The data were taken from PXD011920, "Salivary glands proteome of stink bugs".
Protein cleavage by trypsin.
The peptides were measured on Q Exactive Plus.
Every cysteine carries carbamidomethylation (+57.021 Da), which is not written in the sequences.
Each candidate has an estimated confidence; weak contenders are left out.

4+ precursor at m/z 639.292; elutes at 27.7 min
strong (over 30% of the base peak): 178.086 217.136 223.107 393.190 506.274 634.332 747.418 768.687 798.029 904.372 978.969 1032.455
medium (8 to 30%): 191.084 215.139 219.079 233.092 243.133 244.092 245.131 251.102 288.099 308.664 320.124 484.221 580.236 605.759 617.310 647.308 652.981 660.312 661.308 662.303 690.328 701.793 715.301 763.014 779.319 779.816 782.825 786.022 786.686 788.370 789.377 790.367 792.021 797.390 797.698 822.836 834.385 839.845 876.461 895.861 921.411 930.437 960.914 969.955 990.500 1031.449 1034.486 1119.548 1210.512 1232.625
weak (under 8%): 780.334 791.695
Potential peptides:
#1 YSSMEPHEHSHLENELQISMR (confidence 99%)
Chemical formula: C107H164N32O37S2 | Cleavages seen: 13 of 20 | Stretches of unproven order: S3-E5, H7-E8, H9-H11, S19-R21
What each peak is:
y3: 393.190
y4: 506.274
y5: 634.332
y6: 747.418
y7: 876.461
y8: 990.500
y9: 1119.548
y10: 1232.625
y13^2+: 797.390
y15^2+: 930.437
y16^2+: 978.969
y16^3+: 652.981
y19^3+: 768.687
y20^3+: 797.698
b2: 251.102
b13^2+: 782.825
b14^2+: 839.845
b15^2+: 904.372
b16^2+: 960.914
y4-NH3^2+: 245.131
y5-NH3: 617.310
y5-H2O^2+: 308.664
y16-H2O^2+: 969.955
y17-H2O^2+: 1034.486
b2-H2O: 233.092
b3-H2O: 320.124
b15-NH3^2+: 895.861
a2: 223.107
SM-CO internal: 191.084
LE-CO internal: 215.139
SM internal: 219.079
LE internal: 243.133
EN internal: 244.092
y20^3+ isotope: 798.029